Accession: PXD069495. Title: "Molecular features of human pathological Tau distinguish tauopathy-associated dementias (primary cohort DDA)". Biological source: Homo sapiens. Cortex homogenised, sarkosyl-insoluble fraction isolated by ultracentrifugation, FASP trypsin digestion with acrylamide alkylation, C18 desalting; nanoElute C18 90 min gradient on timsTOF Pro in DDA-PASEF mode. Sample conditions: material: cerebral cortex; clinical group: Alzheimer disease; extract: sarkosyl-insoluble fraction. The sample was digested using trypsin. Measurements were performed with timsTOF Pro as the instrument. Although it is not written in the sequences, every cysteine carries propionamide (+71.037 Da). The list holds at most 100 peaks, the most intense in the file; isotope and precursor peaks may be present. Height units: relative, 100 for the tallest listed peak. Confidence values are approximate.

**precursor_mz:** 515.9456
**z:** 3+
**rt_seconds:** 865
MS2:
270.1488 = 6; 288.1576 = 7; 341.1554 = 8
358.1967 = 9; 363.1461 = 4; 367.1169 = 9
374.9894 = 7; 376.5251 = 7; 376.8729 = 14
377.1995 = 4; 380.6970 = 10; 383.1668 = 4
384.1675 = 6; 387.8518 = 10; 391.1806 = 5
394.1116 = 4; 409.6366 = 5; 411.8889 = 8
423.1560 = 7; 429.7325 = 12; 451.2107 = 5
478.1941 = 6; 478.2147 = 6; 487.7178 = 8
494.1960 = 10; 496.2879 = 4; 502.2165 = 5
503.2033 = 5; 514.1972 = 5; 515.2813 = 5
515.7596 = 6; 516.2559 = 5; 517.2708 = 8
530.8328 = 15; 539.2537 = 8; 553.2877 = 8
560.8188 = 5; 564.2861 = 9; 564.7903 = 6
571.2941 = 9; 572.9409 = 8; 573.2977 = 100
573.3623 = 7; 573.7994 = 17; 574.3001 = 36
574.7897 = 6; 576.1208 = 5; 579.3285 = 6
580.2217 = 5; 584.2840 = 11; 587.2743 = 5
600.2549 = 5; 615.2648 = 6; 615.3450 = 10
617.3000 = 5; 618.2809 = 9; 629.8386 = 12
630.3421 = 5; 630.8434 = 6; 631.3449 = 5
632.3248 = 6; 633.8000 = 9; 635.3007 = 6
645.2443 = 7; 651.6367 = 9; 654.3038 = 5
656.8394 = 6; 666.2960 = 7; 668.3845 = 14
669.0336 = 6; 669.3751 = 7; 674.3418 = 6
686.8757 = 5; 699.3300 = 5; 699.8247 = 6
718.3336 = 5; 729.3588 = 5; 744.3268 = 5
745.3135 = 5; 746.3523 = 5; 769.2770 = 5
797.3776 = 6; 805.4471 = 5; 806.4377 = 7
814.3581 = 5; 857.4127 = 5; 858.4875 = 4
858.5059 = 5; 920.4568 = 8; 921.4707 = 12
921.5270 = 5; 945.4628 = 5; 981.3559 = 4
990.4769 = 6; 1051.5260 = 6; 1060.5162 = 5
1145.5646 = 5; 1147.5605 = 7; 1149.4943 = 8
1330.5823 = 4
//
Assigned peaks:
- y5, 668.3845
- y6, 805.4471
- y7, 920.4568
- y9, 1145.5646
- y9^2+, 573.2977
- y10^2+, 629.8386
- b3, 288.1576
- y9-18^2+, 564.2861
- b3-18, 270.1488
- int PQDHH, 615.2648
- y9-18^2+ isotope, 564.7903
- y9^2+ isotope, 573.7994
- y10^2+ isotope, 630.3421
- y10^2+ 2nd isotope, 630.8434
- y10^2+ 3rd isotope, 631.3449
Suggested sequence: SSIIPQDHHEVKR
Reliability: 99%
Modified residues: none
Chemical formula: C66H108N22O21
Monoisotopic mass: 1544.8059 Da
Mass error: +5.8 ppm
Intensity explained: 26%
Bond coverage: 5 of 12
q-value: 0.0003
Order not fixed by the main ion series: S1-I3, P5-Q6, H9-R13